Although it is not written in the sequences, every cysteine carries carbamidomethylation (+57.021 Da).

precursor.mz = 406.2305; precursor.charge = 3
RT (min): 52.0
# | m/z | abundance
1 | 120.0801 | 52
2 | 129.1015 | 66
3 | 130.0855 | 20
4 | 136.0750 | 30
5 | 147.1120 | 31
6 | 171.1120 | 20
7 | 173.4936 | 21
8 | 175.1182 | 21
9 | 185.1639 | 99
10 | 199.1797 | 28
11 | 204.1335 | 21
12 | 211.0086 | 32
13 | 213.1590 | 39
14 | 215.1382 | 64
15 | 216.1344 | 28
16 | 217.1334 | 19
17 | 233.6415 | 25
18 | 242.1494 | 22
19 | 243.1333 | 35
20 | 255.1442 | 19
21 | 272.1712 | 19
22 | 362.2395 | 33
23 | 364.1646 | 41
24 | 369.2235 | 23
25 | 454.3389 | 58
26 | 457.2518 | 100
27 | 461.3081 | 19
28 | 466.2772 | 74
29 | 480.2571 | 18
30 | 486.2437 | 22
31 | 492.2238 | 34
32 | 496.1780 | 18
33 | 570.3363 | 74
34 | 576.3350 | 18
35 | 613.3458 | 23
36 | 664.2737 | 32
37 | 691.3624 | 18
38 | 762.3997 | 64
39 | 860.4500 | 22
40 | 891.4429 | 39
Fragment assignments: 185.1639 a2, 129.1015 y1-18, 762.3997 y7, 213.1590 b2, 891.4429 y8, 362.2395 y3, 147.1120 y1, 130.0855 y1-17, 461.3081 y4, 691.3624 y6, 576.3350 y5
Rank 1: IVLEADDVSKK, secure
Theoretical neutral mass: 1215.6711 Da | Bond coverage: 8 of 10 | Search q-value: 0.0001 | Protein: SLAM family member 5 (Cd84, Q18PI6)

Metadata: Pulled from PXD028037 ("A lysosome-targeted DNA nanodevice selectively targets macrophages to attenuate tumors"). The sample analysed here came from Mus musculus. Cells lysed in 4% sodium deoxycholate, reduced with DTT, alkylated with iodoacetamide, trypsin digested overnight, SDC removed by TFA precipitation, desalted on Oasis HLB µElution plate; LC-MS/MS on Orbitrap Fusion Lumos. The peptides come from proteins digested with trypsin. Peptides were fragmented with HCD and the spectra were recorded on Orbitrap Fusion Lumos.